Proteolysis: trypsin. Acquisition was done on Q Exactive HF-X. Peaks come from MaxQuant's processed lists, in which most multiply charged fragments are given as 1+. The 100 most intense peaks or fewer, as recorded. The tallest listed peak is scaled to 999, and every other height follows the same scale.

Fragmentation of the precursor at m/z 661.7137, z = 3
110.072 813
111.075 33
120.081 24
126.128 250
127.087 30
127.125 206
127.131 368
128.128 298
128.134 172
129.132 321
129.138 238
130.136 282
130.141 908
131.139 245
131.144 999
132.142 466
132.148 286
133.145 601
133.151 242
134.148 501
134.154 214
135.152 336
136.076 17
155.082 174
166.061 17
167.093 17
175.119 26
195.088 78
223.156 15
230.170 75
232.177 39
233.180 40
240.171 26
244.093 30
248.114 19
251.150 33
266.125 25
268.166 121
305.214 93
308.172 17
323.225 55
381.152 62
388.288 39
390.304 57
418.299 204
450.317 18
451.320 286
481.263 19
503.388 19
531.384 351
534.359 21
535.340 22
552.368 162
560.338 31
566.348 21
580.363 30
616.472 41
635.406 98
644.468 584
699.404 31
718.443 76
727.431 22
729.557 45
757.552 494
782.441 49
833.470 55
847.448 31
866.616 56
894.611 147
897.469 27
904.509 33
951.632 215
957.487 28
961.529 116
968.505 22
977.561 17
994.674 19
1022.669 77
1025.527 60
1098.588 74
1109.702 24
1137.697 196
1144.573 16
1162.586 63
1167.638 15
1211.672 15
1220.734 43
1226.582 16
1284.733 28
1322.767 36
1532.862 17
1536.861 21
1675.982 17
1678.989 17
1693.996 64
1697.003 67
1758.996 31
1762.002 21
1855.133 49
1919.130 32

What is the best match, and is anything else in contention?
[TMTpro]-LLLLHGADM[Oxidation]M[Oxidation]TK[TMTpro], 0.99

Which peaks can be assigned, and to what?
imm. H 110.072
imm. H isotope 111.075
reporter ion 126.128
reporter ion 127.125
reporter ion 127.131
reporter ion 128.128
reporter ion 128.134
reporter ion 129.132
reporter ion 129.138
reporter ion 130.136
reporter ion 130.141
reporter ion 131.139
reporter ion 131.144
reporter ion 132.142
reporter ion 132.148
reporter ion 133.145
reporter ion 133.151
reporter ion 134.148
reporter ion 134.154
reporter ion 135.152
int(HG-CO) 167.093
int(HG) 195.088
int(LH-CO) 223.156
int(GAD) 244.093
int(LH) 251.150
int(HGA) 266.125
intact tag 305.214
int(LHG) 308.172
int(HGAD) 381.152
a1+ 390.304
b1+ 418.299
y1+ 451.320
a2+ 503.388
b2+ 531.384
y2-H2O+ 534.359
y2-NH3+ 535.340
y2+ 552.368
a3+ 616.472
y3-CH4SO+ 635.406
b3+ 644.468
y3+ 699.404
a4+ 729.557
b4+ 757.552
y4-CH4SO+ 782.441
a5+ 866.616
b5+ 894.611
y5-CH4SO+ 897.469
b6+ 951.632
y6-CH4SO+ 968.505
a7+ 994.674
b7+ 1022.669
y7-CH4SO+ 1025.527
a8+ 1109.702
b8+ 1137.697
y8-CH4SO+ 1162.586
b9-CH4SO+ 1220.734
y8+ 1226.582
b9+ 1284.733